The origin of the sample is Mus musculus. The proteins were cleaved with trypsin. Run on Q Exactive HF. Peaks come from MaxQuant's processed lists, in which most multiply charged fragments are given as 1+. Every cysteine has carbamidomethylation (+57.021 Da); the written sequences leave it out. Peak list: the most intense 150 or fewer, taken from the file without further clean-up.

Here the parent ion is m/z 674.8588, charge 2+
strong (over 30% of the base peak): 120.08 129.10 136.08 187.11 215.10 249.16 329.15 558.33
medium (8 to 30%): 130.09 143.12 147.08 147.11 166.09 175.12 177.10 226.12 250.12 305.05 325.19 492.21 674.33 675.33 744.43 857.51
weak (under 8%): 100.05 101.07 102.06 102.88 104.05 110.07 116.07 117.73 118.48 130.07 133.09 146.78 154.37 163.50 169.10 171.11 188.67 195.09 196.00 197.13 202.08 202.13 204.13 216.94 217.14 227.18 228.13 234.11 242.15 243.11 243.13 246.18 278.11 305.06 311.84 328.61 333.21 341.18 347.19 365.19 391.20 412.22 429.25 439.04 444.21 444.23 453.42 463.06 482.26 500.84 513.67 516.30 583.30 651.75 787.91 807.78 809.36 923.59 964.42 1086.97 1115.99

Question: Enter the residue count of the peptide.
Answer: It has 12 residues.

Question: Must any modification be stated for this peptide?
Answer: No modifications to list.

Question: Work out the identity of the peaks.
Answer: 147.11: y1+; 333.21: y3+; 558.33: y5+; 744.43: y7+; 857.51: y8+; 429.25: y8++; 215.10: b2+; 329.15: b3+; 492.21: b4+; 129.10: y1-H2O+; 130.09: y1-NH3+; 187.11: a2+; 197.13: internal VP; 226.12: internal PQ; 228.13: internal QV; 250.12: internal NY-CO; 278.11: internal NY; 325.19: internal VPQ; 391.20: internal NYI; 412.22: internal SVPQ; 101.07: imm. Q; 136.08: imm. Y

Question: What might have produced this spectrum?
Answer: DVNYISVPQVSK
Match probability: 95%

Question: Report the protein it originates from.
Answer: Outer kinetochore KNL1 complex subunit KNL1 (Knl1, Q66JQ7), residues 513 to 524.

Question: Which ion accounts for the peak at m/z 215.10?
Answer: The peak at m/z 215.10 is assigned to b2+, which represents the first 2 residues (DV), charge 1+.

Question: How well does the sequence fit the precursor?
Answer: The calculated m/z is 674.8590, so the error is -0.3 ppm.

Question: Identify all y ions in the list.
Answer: y1, y3, y5, y7 and y8.